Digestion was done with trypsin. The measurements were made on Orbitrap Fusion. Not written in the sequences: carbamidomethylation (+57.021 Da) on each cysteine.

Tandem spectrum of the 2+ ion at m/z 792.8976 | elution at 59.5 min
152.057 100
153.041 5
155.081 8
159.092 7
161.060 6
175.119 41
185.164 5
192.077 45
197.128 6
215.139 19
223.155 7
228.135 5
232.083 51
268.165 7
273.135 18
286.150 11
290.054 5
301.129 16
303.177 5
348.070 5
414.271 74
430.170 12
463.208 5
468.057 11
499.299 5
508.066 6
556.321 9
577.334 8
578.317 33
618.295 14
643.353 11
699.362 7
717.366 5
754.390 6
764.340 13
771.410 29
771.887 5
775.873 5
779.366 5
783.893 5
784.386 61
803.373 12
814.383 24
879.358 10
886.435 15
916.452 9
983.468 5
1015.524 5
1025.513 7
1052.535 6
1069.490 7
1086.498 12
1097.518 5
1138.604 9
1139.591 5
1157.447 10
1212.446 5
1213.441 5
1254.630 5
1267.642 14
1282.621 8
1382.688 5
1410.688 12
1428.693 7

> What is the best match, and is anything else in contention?
1. NWELRDQSGPVQR 99%

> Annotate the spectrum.
mz,ion
784.386,parent-NH3^2
175.119,y1
578.317,y10^2
771.410,y7
814.383,b6
273.135,a2
301.129,b2
886.435,y8
1267.642,y11-NH3
1086.498,b9
430.170,b3
1410.688,b12
643.353,y6
286.150,y2-NH3
1138.604,y10-NH3
556.321,y5
1282.621,b11
155.081,internal GP
159.092,imm W
1025.513,y9-NH3
699.362,b5
197.128,internal PV
754.390,y7-NH3
499.299,y4
783.893,parent-H2O^2
1254.630,a11
463.208,b7-NH3^2
303.177,y2
1382.688,a12
228.135,internal VQ

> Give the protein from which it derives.
AMP nucleosidase (amn, Q5LM19, Ruegeria pomeroyi), residues 383 to 395.

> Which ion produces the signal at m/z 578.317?
m/z 578.317 represents y10^2, namely the last 10 residues (LRDQSGPVQR), charge 2+.